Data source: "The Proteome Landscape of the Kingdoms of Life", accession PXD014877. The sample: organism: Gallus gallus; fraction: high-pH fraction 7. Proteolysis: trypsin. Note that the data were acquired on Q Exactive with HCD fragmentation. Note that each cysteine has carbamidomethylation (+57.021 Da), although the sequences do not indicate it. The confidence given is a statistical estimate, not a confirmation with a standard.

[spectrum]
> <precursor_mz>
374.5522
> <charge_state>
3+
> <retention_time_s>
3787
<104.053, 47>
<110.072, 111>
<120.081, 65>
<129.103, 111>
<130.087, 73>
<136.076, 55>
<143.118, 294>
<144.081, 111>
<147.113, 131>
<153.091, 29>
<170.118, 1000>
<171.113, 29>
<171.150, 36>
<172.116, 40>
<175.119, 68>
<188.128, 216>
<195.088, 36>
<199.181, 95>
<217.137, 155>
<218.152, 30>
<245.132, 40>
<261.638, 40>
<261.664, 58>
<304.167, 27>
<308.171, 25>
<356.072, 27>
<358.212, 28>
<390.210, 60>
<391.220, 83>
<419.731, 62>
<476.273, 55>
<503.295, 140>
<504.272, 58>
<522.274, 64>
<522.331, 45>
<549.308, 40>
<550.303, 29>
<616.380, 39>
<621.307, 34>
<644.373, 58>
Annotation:
147.113 → y(1) +K
218.152 → y(2) +A
644.373 → y(6)
391.220 → y(7)(2+) +H
419.731 → y(8)(2+) +G
476.273 → y(9)(2+) +L
171.113 → b(2) +GI
129.103 → y(1)-18
130.087 → y(1)-17
143.118 → a(2)
308.171 → internal LGH
110.072 → imm H
Ranking: {"GILGHAQNLAK": 0.99}
Elemental formula: C49H84N16O14; Explained intensity: 28%; Bond coverage: 6 of 10; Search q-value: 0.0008; Peptide ends: one end was not made by the enzyme